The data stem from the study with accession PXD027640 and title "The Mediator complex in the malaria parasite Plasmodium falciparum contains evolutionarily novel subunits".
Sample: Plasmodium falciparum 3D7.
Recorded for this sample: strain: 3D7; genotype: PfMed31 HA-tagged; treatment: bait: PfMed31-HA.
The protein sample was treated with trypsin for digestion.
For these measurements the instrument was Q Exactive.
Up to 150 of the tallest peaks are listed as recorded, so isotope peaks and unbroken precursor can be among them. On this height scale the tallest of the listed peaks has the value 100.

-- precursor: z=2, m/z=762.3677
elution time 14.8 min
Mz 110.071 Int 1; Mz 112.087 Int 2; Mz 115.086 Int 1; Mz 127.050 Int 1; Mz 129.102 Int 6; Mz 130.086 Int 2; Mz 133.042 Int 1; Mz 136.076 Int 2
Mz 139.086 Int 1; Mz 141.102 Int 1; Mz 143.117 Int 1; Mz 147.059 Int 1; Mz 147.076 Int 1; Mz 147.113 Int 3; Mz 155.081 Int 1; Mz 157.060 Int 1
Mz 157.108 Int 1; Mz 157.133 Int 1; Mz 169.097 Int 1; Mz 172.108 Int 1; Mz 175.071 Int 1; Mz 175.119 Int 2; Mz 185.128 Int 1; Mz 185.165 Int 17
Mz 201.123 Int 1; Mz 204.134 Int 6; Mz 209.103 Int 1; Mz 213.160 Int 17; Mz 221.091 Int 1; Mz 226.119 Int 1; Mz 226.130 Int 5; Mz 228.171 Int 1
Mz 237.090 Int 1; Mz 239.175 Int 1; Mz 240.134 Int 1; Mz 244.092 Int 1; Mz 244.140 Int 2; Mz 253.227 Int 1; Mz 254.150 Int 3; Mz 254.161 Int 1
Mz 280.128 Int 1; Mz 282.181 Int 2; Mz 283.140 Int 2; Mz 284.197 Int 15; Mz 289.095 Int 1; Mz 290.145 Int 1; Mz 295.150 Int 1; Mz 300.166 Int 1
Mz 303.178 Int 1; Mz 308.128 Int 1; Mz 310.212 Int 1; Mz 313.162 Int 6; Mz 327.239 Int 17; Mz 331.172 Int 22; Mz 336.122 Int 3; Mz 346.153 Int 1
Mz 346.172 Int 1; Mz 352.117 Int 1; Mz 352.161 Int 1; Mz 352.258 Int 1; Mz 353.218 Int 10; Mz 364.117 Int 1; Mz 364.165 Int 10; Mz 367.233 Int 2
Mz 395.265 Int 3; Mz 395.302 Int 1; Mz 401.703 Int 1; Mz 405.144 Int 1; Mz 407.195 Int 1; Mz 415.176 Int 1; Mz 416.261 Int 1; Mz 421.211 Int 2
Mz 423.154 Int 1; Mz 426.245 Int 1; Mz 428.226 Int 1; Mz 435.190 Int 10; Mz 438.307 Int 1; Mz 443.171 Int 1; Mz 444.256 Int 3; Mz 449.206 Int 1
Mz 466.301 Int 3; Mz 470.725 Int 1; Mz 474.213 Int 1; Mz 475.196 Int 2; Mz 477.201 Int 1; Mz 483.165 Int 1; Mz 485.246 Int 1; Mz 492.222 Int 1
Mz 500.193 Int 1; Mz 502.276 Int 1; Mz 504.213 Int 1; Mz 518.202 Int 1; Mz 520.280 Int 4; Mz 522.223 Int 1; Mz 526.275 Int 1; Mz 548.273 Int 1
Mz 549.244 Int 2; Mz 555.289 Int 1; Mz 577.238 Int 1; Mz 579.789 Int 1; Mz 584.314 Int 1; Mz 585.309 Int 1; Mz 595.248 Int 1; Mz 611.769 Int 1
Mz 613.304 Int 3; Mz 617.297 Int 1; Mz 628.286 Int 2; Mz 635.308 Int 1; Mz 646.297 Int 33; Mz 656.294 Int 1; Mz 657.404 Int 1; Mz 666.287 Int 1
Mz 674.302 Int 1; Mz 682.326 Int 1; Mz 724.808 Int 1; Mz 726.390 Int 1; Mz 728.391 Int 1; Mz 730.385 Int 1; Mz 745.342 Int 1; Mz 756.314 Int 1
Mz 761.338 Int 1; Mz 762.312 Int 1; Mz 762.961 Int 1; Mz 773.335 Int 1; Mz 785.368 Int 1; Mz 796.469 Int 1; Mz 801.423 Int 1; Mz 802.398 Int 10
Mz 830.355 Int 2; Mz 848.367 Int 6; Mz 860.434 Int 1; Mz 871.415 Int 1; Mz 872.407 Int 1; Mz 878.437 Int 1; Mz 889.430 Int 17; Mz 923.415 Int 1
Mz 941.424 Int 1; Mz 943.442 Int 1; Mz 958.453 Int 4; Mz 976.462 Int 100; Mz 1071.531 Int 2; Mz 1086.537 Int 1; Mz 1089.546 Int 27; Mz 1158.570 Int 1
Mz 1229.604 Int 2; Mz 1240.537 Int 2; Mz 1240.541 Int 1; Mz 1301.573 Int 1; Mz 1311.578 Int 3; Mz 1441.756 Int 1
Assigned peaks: 976.462 is y9, 646.297 is y6, 1089.546 is y10, 331.172 is SSR internal, 889.430 is y8, 185.165 is a2, 213.160 is b2, 284.197 is b3, 435.190 is b4, 802.398 is y7, 364.165 is y3, 129.102 is y1-H2O, 204.134 is y2, 313.162 is SSR-H2O internal, 226.130 is SR-H2O internal, 520.280 is a5, 147.113 is y1, 444.256 is ISSR internal, 1311.578 is y12, 336.122 is LAC(+47.98) internal, 283.140 is PGQ internal, 244.140 is SR internal, 549.244 is y5, 130.086 is y1-NH3, 112.087 is Imm-R-NH3, 1071.531 is y10-H2O, 475.196 is y4-NH3, 443.171 is PGQC(+57.02) internal, 449.206 is LAC(+47.98)I internal, 401.703 is y7++, 548.273 is b5, 1240.541 is y11, 785.368 is y7-NH3, 423.154 is AC(+47.98)IS internal, 346.153 is y3-H2O, 492.222 is y4, 201.123 is IS internal, 185.128 is LA internal, 878.437 is b8, 872.407 is y8-NH3, 474.213 is y4-H2O, 611.769 is y11-H2O++, 656.294 is y12++, 352.117 is C(+47.98)IS internal, 500.193 is PGQC(+57.02)G internal, 254.161 is RP internal, 860.434 is b8-H2O, 157.060 is SS-H2O internal, 289.095 is QC(+57.02) internal, 147.076 is SS-CO internal, 635.308 is b6, 871.415 is y8-H2O, 157.133 is LA-CO internal, 407.195 is a4, 133.042 is Imm-C(cam), 428.226 is SSRP internal, 617.297 is b6-H2O, 175.071 is SS internal, 155.081 is PG internal
Sequences that fit: {"VLAC(+47.98)ISSRPGQC(+57.02)GK": "high"}
Chemical formula: C60H106N20O22S2
Theoretical neutral mass: 1522.7232 Da
Error: -1.5 ppm
Bond coverage: 12 of 13
Protein: 40S ribosomal protein S8 (PF3D7_1408600, Q8IM10)